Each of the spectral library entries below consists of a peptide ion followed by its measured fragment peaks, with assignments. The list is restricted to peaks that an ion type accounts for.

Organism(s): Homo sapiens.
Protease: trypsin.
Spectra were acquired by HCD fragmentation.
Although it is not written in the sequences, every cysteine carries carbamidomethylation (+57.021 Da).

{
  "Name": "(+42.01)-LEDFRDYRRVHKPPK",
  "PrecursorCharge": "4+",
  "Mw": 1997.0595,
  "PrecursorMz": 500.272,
  "peak_mz": [394.2401, 495.7685, 496.0188, 818.3671, 128.1071, 614.9952, 129.1019, 147.1127, 120.0809, 102.0549, 572.3161, 590.8574, 130.0860, 571.9835, 553.2892, 244.1662, 341.2188, 800.3621, 533.6376, 419.2034, 136.0750, 226.1558],
  "int": [100.0, 92.6, 76.6, 72.4, 46.6, 28.7, 26.1, 19.7, 19.6, 17.1, 16.3, 12.7, 12.5, 12.2, 9.3, 9.2, 7.6, 7.4, 7.4, 7.2, 6.6, 5.4],
  "assignment": ["y9^3", "p-H2O^4", "p-NH3^4", "b6", "a1", "y14^3", "y1-H2O", "y1", "imm. F", "imm. E", "y13^3 M+1", "y9^2", "y1-NH3", "y13^3", "b12^3", "y2", "y3", "b6-H2O", "y12^3", "int DFR", "imm. Y", "y2-H2O"]
}
ID confidence: 0.99

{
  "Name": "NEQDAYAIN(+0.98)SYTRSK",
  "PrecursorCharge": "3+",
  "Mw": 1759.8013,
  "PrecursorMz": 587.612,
  "peak_mz": [856.4183, 136.0762, 741.3903, 216.0989, 244.0934, 129.1028, 226.0829, 147.1135, 102.0557, 101.0717, 428.7140, 969.5010, 654.3616, 371.1981, 235.1085, 130.0867, 1040.5370, 350.1355, 750.8602, 520.7739, 695.8414, 207.1134, 421.1745, 839.4000, 491.2959, 485.2578, 695.3383, 315.1315, 602.3055, 240.0993, 355.1247, 258.1114, 838.4005, 686.8320],
  "int": [100.0, 83.0, 48.9, 35.7, 34.5, 34.3, 26.4, 25.5, 24.7, 24.6, 22.0, 20.8, 19.9, 18.8, 18.4, 17.7, 16.8, 16.2, 16.0, 14.8, 13.7, 13.3, 13.0, 12.4, 12.1, 11.7, 11.5, 11.4, 11.3, 10.3, 10.1, 9.6, 8.8, 7.6],
  "assignment": ["y7", "imm. Y", "y6", "a2", "b2", "y1-H2O", "b2-H2O", "y1", "imm. E", "imm. Q", "y7^2", "y8", "y5", "y6^2", "int AY", "y1-NH3", "y9", "int DAY", "y13-NH3^2", "y9^2", "y12^2 M+1", "int AY-CO", "int DAYA", "y7-NH3", "y4", "y8^2", "y12^2", "int QDA", "y10^2", "int EQ-H2O", "b3-NH3", "int EQ", "y7-H2O", "y12-NH3^2"]
}
ID confidence: 0.99

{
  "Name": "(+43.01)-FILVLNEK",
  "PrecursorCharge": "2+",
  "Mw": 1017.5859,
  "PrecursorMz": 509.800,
  "peak_mz": [163.0871, 120.0814, 191.0821, 304.1661, 503.2870, 715.4372, 390.1999, 602.3543, 258.1451, 129.1030, 185.1657, 417.2499, 373.1749, 130.0869, 213.1600, 357.1763, 147.1131, 244.0934, 228.1344, 276.1555, 828.5184, 326.2442, 226.0833],
  "int": [100.0, 95.2, 89.9, 55.1, 44.2, 36.4, 29.7, 28.8, 16.2, 14.7, 13.5, 11.7, 9.4, 6.9, 6.2, 5.5, 5.5, 5.3, 4.1, 3.8, 3.5, 3.5, 3.5],
  "assignment": ["a1", "imm. F", "b1", "b2", "y4", "y6", "y3", "y5", "y2-H2O", "y1-H2O", "int LV-CO", "b3", "y3-NH3", "y1-NH3", "int LV", "int LNE", "y1", "int NE", "int LN", "y2", "y7", "int ILV", "int NE-H2O"]
}
ID confidence: 0.99

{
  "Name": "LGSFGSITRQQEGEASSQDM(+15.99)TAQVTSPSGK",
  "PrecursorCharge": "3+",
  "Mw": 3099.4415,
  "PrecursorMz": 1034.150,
  "peak_mz": [388.2179, 576.3006, 475.2504, 1237.5636, 1348.6326, 874.4667, 1539.7051, 675.3685, 1490.7100, 1648.7975, 803.4290, 975.5027, 1610.7510, 1304.6621, 258.1461, 171.1130, 1175.6396, 1561.7822, 1122.5417, 989.9714, 652.8369, 291.1674, 919.5096, 204.1331, 1494.2042, 859.9114, 781.3889],
  "int": [100.0, 59.7, 43.2, 41.9, 39.0, 32.5, 30.4, 28.1, 27.0, 25.6, 24.5, 23.5, 23.0, 21.8, 19.5, 18.9, 18.7, 18.4, 18.1, 18.1, 17.1, 15.4, 12.4, 12.1, 11.5, 11.1, 10.5],
  "assignment": ["y4", "y6", "y5", "y12", "y26^2", "y9", "y15", "y7", "b14", "b16", "y8", "y10", "y16", "b12", "b3", "b2", "b11", "b15", "y11", "b19^2", "b12^2", "y3", "b9", "y2", "y29^2", "b17-NH3^2", "b15^2"]
}
ID confidence: 0.99